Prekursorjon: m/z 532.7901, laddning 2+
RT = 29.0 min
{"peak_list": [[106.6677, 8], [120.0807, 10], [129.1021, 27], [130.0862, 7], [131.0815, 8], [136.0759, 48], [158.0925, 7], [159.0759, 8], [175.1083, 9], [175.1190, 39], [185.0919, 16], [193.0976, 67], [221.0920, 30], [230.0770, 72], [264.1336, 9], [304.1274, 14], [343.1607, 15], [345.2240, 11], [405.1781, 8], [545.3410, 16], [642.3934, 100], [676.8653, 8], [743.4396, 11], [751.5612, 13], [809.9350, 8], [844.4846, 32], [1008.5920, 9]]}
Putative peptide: GYTTPTVAVR
Est. probability: 99%
PTMs: none
Calculated mass: 1063.5662 Da
Precursor error: -0.5 ppm
Species: Macrostomum lignano
Measured neutral mass: 1063.566 Da
Residues whose order the peaks leave open: G1-Y2, T6-V7, A8-V9
Annotation: 136.0759 imm. Y | 158.0925 y(1)-NH3 | 175.1190 y(1) | 193.0976 a(2) | 221.0920 b(2) | 304.1274 b(3)-H2O | 345.2240 y(3) | 405.1781 b(4)-H2O | 545.3410 y(5) | 642.3934 y(6) | 743.4396 y(7) | 844.4846 y(8)

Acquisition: Organism of origin: Macrostomum lignano. Conditions of this sample: strain: DV1; material: tail tissue; extract: deglycosylated. Protease: trypsin. Spectra were recorded on Q Exactive using HCD fragmentation.